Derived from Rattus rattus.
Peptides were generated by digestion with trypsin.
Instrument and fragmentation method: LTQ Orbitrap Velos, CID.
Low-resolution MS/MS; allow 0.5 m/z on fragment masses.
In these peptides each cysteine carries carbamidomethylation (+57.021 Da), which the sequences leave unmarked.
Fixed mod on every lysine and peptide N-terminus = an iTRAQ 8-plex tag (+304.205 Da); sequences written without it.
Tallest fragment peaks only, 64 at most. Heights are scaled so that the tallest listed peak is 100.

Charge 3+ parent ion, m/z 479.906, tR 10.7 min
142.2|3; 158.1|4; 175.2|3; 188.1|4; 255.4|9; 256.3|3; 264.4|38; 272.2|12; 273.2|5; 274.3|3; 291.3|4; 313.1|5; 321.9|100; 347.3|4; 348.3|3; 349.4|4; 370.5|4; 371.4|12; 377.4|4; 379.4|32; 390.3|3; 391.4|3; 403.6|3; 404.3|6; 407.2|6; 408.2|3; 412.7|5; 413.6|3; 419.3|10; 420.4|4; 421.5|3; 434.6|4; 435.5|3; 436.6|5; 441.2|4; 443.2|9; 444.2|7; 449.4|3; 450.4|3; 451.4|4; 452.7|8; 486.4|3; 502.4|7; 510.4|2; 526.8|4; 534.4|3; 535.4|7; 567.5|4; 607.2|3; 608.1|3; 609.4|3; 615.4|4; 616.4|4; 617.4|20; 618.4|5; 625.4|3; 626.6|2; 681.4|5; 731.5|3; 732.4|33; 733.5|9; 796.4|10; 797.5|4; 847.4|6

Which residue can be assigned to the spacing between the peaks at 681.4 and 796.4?
Gap: 115.0 | Match: aspartate (D) | Residue mass: 115.0

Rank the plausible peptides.
NM[+15.9949]DDDRVPR
Estimated confidence: near certain

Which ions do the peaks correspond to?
{"y5(2+)": 321.9, "y4(2+)": 264.4, "y6(2+)": 379.4, "y3": 371.4, "y2": 272.2, "b4": 796.4, "b1": 419.3, "b3": 681.4, "b1 13C": 420.4, "b4 13C": 797.5, "y1": 175.2}

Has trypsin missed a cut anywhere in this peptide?
It contains 1, located after R6.

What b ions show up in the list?
b1, b3 and b4.

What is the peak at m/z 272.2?
The peak at m/z 272.2 is the ion y2, which here means the last 2 residues (PR), charge 1+.